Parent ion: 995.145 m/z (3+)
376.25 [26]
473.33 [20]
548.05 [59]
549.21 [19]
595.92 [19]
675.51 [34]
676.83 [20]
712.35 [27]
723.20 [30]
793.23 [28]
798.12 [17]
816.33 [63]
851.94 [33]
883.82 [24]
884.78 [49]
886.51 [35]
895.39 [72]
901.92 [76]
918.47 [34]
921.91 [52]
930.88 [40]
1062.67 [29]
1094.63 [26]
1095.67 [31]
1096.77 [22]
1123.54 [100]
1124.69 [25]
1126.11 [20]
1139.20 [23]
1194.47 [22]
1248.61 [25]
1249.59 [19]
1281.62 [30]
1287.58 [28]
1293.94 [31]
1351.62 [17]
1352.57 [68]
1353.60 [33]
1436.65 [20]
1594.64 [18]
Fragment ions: 376.25 [y1], 1123.54 [y7], 1194.47 [y8], 1281.62 [y9], 793.23 [b5], 1436.65 [b10], 851.94 [b12^2], 895.39 [b13^2], 930.88 [b14^2], 886.51 [b13-18^2], 921.91 [b14-18^2], 1124.69 [y7 13C]
Call: (tmt)-FGDEDLTWQDEHSAPFSWETK(tmt)
Certainty: 90%
Could also be: n/a
Modifications: a TMT 6/10/11-plex tag on the N-terminus and a TMT 6/10/11-plex tag on K21
Molecular formula: C130[13C]8H193N29[15N]2O43
Monoisotopic mass: 2982.4078 Da
Share of listed intensity explained: 35%
Protein: Uncharacterized protein C1orf198 (C1orf198, Q9H425)
Position in protein: 108-128
Taxon: Homo sapiens
Stretches of unproven order: F1-D5, L6-D10, E11-H12, P15-T20

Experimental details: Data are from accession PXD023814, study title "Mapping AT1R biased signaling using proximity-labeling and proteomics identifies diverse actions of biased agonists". Source species: Homo sapiens. The peptides result from digestion with trypsin. Fragmentation was carried out by CID. Low-resolution MS/MS; allow 0.5 m/z on fragment masses.